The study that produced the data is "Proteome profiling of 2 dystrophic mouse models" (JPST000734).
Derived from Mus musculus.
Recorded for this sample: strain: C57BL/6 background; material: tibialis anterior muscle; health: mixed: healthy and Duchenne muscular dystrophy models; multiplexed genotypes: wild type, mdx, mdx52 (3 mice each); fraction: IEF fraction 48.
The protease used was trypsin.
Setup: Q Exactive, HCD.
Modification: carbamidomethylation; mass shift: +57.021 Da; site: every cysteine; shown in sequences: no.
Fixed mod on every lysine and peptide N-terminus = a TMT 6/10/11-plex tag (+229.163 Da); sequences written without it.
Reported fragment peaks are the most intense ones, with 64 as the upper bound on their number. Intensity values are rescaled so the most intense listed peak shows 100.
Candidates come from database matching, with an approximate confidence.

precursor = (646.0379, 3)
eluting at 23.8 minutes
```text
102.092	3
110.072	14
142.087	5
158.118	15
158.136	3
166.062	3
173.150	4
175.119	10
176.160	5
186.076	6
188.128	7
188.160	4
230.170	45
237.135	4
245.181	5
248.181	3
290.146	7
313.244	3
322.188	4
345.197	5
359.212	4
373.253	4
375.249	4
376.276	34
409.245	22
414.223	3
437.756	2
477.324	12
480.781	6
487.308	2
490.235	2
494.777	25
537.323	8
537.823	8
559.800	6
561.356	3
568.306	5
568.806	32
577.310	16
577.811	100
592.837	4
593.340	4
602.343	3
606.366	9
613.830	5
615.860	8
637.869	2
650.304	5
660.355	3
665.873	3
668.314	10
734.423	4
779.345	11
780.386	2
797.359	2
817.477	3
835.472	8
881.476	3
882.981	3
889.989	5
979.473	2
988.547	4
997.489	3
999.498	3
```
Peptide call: DKDGNITQETK (high)
Modifications: only the fixed ones
Chemical formula: C74[13C]12H145N18[15N]3O28
Monoisotopic mass: 1935.0882 Da
Mass error: +1.9 ppm
Cleavages seen: 9 of 10
Order not fixed by the main ion series: K2-D3
Marked peaks: {"whole tag": 230.17, "y1": 376.28, "b5 2+": 494.78, "b3 2+": 409.25, "y2": 477.32, "y3": 606.37, "y5": 835.47, "b1": 345.20, "b7-H2O 2+ 13C": 593.34, "b7-H2O 2+": 592.84, "b5": 988.55, "y4": 734.42, "b8 2+": 665.87, "b3": 817.48, "b4 2+": 437.76}